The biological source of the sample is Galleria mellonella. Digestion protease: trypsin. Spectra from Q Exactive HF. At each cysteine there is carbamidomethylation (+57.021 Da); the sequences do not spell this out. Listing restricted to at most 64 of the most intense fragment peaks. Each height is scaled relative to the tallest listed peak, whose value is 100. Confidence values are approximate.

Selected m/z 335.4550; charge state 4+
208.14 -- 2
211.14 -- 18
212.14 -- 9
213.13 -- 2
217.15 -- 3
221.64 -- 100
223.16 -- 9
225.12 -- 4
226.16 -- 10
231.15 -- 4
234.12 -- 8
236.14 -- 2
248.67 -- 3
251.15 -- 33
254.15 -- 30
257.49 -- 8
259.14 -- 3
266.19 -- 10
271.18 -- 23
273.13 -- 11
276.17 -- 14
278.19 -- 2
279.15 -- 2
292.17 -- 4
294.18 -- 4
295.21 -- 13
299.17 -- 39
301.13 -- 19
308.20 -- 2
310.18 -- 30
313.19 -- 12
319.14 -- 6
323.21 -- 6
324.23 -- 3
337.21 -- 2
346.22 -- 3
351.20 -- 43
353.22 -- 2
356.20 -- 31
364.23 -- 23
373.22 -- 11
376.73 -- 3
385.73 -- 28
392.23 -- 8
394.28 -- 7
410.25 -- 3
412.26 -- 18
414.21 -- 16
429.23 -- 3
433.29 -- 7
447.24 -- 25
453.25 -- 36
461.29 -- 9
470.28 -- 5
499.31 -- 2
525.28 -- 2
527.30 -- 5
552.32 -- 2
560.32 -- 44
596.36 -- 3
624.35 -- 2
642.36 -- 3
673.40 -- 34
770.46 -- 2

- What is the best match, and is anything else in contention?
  {"FKPPVPILHYK": "99%"}

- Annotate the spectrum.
  y6^3	257.49
b2-NH3	259.14
b2	276.17
y2-H2O	292.17
internal PPV	294.18
y2	310.18
internal KPP	323.21
internal PIL	324.23
y5^2	337.21
b3-NH3	356.20
internal ILH	364.23
b3	373.22
y6^2	385.73
internal LHY	414.21
y3-H2O	429.23
y3	447.24
b4-NH3	453.25
internal PILH	461.29
b4	470.28
internal ILHY	527.30
b5-NH3	552.32
y4	560.32
internal PILHY	624.35
y5	673.40
y6	770.46